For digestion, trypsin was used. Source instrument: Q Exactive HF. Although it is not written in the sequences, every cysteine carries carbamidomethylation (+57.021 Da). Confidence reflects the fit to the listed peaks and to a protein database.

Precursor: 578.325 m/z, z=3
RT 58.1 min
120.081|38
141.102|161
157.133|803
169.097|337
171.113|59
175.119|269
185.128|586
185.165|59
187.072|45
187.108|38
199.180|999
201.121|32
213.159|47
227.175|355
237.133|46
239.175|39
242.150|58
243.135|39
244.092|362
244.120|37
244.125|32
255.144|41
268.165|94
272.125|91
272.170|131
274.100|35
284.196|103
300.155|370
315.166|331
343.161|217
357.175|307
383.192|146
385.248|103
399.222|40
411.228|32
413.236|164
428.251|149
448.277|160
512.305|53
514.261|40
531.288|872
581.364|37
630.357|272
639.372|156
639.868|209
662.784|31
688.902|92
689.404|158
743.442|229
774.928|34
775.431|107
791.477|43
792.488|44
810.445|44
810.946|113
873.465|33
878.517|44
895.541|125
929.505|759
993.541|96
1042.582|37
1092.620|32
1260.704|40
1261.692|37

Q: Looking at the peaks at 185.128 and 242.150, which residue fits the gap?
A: The spacing of 57.022 matches glycine (G), whose residue mass is 57.021.

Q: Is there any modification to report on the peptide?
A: No.

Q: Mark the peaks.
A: 175.12 -> y1 +R, 272.17 -> y2 +P, 895.54 -> y8, 448.28 -> y8++, 639.37 -> y12++, 688.90 -> y13++ +V, 774.93 -> y15++ +GD, 810.45 -> y16++ +A, 185.13 -> b2 +IA, 242.15 -> b3 +G, 357.18 -> b4 +D, 255.14 -> y2-NH3, 791.48 -> y7-NH3, 878.52 -> y8-NH3, 993.54 -> y9-NH3, 1092.62 -> y10-NH3, 1260.70 -> y12-NH3, 630.36 -> y12-H2O++, 157.13 -> a2, 244.09 -> internal-AGD, 268.17 -> internal-VPA, 272.13 -> internal-GDV, 343.16 -> internal-AGDV, 383.19 -> internal-DVPA, 639.87 -> y12++ M+1

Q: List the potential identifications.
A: IAGDVPAVDSPIGRLPR
Certainty: probable, 90%

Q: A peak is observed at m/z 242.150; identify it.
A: The ion b3 gives the peak at m/z 242.150; it corresponds to the first 3 residues (IAG), charge 1+.

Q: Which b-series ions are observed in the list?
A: b2, b3 and b4.